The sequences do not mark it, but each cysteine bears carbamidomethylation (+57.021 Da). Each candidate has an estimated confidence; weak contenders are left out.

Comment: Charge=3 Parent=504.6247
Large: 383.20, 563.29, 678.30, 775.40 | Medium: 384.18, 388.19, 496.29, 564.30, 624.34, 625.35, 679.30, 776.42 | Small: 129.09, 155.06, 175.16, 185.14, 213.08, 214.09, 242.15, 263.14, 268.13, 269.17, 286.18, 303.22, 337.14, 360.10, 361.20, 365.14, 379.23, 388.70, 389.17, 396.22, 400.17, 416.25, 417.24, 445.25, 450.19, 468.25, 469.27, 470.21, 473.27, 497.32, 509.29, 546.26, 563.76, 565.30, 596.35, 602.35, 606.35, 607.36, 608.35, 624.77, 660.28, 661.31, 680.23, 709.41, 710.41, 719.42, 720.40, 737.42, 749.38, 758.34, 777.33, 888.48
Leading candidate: KLPGLDIPDFLQR (near certain, 99%)
Elemental formula: C70H114N18O19
Calculated mass: 1510.8508 Da
Explained intensity: 57%
Cleavages seen: 10 of 12
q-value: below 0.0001
Protein's organism: Trichodesmium erythraeum
Precursor neutral mass: 1510.852 Da
Order taken from the database: K1-L2, P3-G4
Explained peaks:
175.16  y1
242.15  b2
286.18  y2-NH3
303.22  y2
388.19  y6^2+
396.22  b4
416.25  y3
417.24  y3 M+1
509.29  b5
546.26  y4-NH3
563.29  y4
606.35  b6-H2O
607.36  b6-NH3
608.35  b6-NH3 M+1
624.34  b6
678.30  y5
679.30  y5 M+1
709.41  a7
719.42  b7-H2O
737.42  b7
775.40  y6
776.42  y6 M+1
888.48  y7

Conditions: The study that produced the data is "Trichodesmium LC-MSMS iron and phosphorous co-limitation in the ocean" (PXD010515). The sample originates from Trichodesmium erythraeum IMS101. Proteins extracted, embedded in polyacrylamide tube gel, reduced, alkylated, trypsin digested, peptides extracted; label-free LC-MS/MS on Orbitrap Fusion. Conditions of this sample: strain: IMS101. Peptides were generated by digestion with trypsin. Instrument = Orbitrap Fusion. The fragment scans are low resolution (about ±0.5 m/z).